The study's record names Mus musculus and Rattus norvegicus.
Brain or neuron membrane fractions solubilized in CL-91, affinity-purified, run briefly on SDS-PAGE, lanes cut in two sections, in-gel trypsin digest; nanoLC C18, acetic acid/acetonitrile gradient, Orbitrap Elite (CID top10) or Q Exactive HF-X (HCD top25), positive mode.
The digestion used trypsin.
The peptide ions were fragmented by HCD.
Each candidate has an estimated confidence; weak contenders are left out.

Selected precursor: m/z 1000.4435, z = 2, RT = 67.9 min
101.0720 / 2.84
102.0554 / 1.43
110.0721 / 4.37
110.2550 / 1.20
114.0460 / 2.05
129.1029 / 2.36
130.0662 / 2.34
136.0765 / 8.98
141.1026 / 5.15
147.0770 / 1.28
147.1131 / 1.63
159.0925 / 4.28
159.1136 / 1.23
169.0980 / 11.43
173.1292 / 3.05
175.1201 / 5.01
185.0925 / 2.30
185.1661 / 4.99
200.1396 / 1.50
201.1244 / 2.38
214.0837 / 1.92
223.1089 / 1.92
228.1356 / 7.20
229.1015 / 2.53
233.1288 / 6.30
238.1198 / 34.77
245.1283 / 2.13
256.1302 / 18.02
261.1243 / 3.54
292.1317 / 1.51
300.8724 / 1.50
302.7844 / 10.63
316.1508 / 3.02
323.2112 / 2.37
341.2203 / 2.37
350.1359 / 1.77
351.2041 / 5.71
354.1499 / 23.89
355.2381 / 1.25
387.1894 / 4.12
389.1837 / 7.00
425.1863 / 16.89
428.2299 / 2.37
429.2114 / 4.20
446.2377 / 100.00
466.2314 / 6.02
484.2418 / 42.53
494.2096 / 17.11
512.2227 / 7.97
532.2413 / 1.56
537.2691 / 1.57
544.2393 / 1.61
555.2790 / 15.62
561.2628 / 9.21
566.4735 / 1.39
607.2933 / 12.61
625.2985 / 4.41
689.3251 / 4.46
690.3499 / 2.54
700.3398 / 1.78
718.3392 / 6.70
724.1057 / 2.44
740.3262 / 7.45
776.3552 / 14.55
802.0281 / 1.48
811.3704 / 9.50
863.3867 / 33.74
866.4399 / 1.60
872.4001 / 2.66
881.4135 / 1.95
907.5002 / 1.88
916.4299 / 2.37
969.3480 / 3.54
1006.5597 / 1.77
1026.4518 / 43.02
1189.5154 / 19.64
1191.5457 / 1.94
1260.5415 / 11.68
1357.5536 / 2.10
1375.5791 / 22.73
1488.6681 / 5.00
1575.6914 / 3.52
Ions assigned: 175.1201 is y1 +R; 446.2377 is y4 +PSS; 561.2628 is y5 +D; 689.3251 is y6 +Q; 776.3552 is y7 +S; 863.3867 is y8 +S; 1026.4518 is y9 +Y; 1189.5154 is y10 +Y; 1260.5415 is y11 +A; 1375.5791 is y12 +D; 1488.6681 is y13 +L; 1575.6914 is y14 +S; 872.4001 is y16^2 +PA; 354.1499 is b3 +C(+39.99)IP; 425.1863 is b4 +A; 512.2227 is b5 +S; 625.2985 is b6 +L; 740.3262 is b7 +D; 811.3704 is b8 +A; 245.1283 is y2-NH3; 428.2299 is y4-H2O; 429.2114 is y4-NH3; 544.2393 is y5-NH3; 1357.5536 is y12-H2O; 494.2096 is b5-H2O; 607.2933 is b6-H2O; 229.1015 is a2; 141.1026 is PA-CO internal; 169.0980 is PA internal; 173.1292 is SL-CO internal; 185.0925 is PS internal; 201.1244 is SL internal; 238.1198 is PAS-H2O internal; 256.1302 is PAS internal; 316.1508 is SLD internal; 350.1359 is DAY internal; 387.1894 is ASLD internal; 484.2418 is PASLD internal; 555.2790 is PASLDA internal; 101.0720 is imm Q; 136.0765 is imm Y
Match: C(+39.99)IPASLDAYYSSQDPSSR
Assignment confidence: favoured, 75%
Precursor neutral mass: 1998.872 Da